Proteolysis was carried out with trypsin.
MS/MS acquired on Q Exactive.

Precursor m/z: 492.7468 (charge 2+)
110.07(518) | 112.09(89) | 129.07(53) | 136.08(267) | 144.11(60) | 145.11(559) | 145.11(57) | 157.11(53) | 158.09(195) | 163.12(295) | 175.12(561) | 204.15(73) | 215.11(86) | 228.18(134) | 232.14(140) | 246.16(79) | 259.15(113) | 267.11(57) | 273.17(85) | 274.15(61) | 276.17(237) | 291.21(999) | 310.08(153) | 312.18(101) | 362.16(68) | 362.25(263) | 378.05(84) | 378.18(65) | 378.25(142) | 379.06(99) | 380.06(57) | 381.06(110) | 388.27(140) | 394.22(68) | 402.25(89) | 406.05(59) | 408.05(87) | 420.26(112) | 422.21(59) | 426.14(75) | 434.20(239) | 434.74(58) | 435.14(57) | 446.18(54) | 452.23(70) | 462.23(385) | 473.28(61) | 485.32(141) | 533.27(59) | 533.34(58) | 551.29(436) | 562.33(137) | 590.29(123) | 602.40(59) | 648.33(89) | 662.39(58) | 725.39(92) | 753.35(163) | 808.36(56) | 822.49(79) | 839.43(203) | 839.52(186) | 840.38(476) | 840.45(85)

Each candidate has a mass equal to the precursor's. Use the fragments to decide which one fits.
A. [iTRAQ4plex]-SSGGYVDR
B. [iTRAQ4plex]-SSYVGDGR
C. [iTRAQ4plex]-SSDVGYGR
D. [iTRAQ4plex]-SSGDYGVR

Final answer: C, [iTRAQ4plex]-SSDVGYGR. b and y ions that find a matching peak: 3 for A, 3 for B, 8 for C and 3 for D.

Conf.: 0.99
Peak assignments: 175.12 = y1; 452.23 = y4; 551.29 = y5; 232.14 = b1; 434.20 = b3; 533.27 = b4; 590.29 = b5; 753.35 = b6; 157.11 = y1-H2O; 158.09 = y1-NH3; 215.11 = y2-NH3; 378.18 = y3-NH3; 204.15 = a1; 112.09 = Imm-R-NH3; 136.08 = Imm-Y; 145.11 = cleaved tag